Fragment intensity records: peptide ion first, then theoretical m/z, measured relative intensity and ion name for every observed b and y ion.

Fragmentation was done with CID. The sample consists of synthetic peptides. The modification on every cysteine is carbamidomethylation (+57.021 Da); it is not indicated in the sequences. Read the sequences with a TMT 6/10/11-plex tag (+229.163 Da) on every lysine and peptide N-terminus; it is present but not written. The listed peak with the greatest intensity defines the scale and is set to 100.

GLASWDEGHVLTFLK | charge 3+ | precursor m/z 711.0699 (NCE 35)
376.276 (22) = y1
400.276 (2) = b2
471.313 (2) = b3
475.318 (1) = y6++
489.360 (33) = y2
543.847 (6) = y7++
558.345 (2) = b4
572.358 (5) = y8++
591.791 (100) = b9++
636.428 (42) = y3
641.325 (76) = b10++
697.867 (45) = b11++
737.476 (54) = y4
744.424 (2) = b5
748.391 (12) = b12++
821.925 (7) = b13++
830.948 (2) = y12++
850.560 (74) = y5
859.451 (23) = b6
866.467 (2) = y13++
878.467 (18) = b14++
949.628 (21) = y6
988.494 (21) = b7
1045.515 (19) = b8
1182.574 (2) = b9

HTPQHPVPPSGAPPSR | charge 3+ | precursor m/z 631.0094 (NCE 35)
367.229 (1) = b1
384.704 (9) = y8++
415.727 (24) = b5++
433.230 (87) = y9++
456.257 (6) = y4
464.254 (8) = b6++
468.277 (4) = b2
513.788 (100) = b7++
531.291 (4) = y11++
562.314 (2) = b8++
584.315 (3) = y6
599.820 (4) = y12++
671.347 (5) = y7
693.388 (14) = b4
712.376 (1) = y14++
718.386 (2) = b12++
762.900 (1) = y15++
768.400 (8) = y8
830.447 (16) = b5
865.453 (74) = y9
964.521 (2) = y10
1026.568 (32) = b7
1061.574 (9) = y11

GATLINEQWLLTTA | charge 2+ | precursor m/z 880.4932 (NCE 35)
518.318 (20) = y5
572.361 (40) = b4
685.445 (100) = b5
704.398 (20) = y6
799.488 (60) = b6
832.456 (60) = y7
928.530 (20) = b7
1056.589 (60) = b8
1075.542 (20) = y9
1242.668 (60) = b9
1355.752 (60) = b10
1468.836 (60) = b11

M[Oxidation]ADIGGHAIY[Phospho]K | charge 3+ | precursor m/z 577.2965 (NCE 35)
366.698 (1) = y3++
376.276 (2) = y1
402.217 (3) = y4++
464.231 (15) = b7++
470.746 (4) = y5++
499.750 (19) = b8++
527.768 (2) = y7++
556.292 (100) = b9++
563.270 (11) = b3
584.310 (9) = y8++
619.305 (11) = y2
677.342 (2) = y10++
677.807 (1) = b10++
732.389 (12) = y3
733.375 (6) = b5
790.397 (3) = b6
803.427 (10) = y4
927.456 (1) = b7

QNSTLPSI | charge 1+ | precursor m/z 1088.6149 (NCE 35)
358.229 (2) = b1
472.272 (4) = b2
559.304 (7) = b3
660.351 (35) = b4
773.435 (100) = b5
870.488 (2) = b6
957.520 (9) = b7

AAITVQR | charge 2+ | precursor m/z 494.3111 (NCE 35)
175.119 (60) = y1
252.150 (8) = y4++
301.207 (30) = b1
303.178 (18) = y2
344.211 (5) = y6++
372.244 (40) = b2
402.246 (15) = y3
503.294 (18) = y4
586.376 (83) = b4
616.378 (24) = y5
685.445 (74) = b5
687.415 (51) = y6
813.503 (100) = b6

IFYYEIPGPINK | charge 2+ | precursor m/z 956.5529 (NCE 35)
343.254 (4) = b1
376.276 (3) = y1
490.319 (11) = y2
653.386 (10) = b3
700.456 (8) = y4
757.477 (6) = y5
816.449 (10) = b4
854.530 (100) = y6
945.492 (28) = b5
967.614 (8) = y7
1058.576 (56) = b6
1096.656 (5) = y8
1155.629 (1) = b7
1212.650 (2) = b8
1259.720 (7) = y9
1422.783 (5) = y10
1569.851 (5) = y11

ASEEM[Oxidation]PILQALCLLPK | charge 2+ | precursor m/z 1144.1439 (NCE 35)
376.276 (7) = y1
473.328 (100) = y2
517.282 (7) = b3
586.413 (18) = y3
646.325 (18) = b4
699.497 (7) = y4
793.360 (18) = b5
859.527 (18) = y5
972.611 (11) = y6
1003.497 (11) = b7
1043.648 (14) = y7
1116.581 (14) = b8
1171.707 (11) = y8
1244.639 (14) = b9
1284.791 (11) = y9
1315.677 (11) = b10
1428.761 (11) = b11
1494.928 (21) = y11
1588.791 (7) = b12
1641.963 (7) = y12
1701.875 (18) = b13
1814.959 (61) = b14

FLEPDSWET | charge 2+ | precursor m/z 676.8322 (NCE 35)
249.108 (10) = y2
377.239 (7) = b1
435.187 (7) = y3
490.323 (20) = b2
522.219 (7) = y4
619.365 (100) = b3
637.246 (30) = y5
716.418 (10) = b4
734.299 (40) = y6
831.445 (20) = b5
863.342 (10) = y7
918.477 (40) = b6
976.426 (7) = y8
1104.556 (70) = b7
1233.599 (7) = b8

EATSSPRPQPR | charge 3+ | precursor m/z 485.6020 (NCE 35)
175.119 (8) = y1
249.145 (6) = y4++
272.172 (7) = y2
359.213 (16) = b1
375.722 (26) = y6++
400.230 (3) = y3
419.238 (5) = y7++
430.250 (16) = b2
462.754 (9) = y8++
497.283 (77) = y4
513.278 (14) = y9++
531.298 (20) = b3
548.797 (56) = y10++
592.317 (100) = b9++
618.330 (34) = b4
640.843 (46) = b10++
653.384 (2) = y5
705.362 (39) = b5
750.437 (1) = y6
802.414 (1) = b6